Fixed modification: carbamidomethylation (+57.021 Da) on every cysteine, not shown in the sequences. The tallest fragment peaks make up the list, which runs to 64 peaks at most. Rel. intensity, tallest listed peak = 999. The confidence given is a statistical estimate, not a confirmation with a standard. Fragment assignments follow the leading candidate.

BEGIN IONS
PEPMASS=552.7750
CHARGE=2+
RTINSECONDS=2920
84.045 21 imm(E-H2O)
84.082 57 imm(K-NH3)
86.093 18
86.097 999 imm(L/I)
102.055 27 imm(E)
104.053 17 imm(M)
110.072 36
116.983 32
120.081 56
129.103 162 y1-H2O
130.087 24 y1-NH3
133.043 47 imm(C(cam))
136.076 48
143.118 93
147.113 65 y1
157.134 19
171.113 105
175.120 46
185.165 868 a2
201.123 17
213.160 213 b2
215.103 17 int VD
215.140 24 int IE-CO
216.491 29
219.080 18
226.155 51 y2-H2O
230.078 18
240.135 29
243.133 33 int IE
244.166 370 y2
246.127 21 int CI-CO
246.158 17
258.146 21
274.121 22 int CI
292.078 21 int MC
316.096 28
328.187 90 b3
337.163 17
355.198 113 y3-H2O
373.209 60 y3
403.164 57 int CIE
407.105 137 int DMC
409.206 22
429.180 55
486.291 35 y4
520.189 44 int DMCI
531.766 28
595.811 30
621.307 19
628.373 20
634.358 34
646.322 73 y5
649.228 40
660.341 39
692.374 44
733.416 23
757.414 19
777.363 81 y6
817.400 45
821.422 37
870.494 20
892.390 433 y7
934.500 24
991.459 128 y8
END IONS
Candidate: IVDMCIEPK
Estimated confidence: 0.99
Modifications: only the fixed ones | Theoretical neutral mass: 1103.5355 Da | Backbone bonds with an ion: 8 of 8 | Source protein: Manganese stabilising protein (PsbO, D8LG03) | Residues: 117-125

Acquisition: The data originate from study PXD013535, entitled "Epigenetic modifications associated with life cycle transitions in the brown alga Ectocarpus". The analysed material came from Ectocarpus siliculosus. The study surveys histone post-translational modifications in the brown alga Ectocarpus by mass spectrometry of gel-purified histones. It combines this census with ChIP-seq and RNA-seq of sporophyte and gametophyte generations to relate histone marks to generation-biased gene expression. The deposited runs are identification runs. Experimental condition: strain: Ec32; material: histones from isolated nuclei; extract: acid-extracted histones, SDS-PAGE gel band, protease digest. enzyme=trypsin. For these measurements the instrument was Q Exactive HF-X and fragmentation was done by HCD.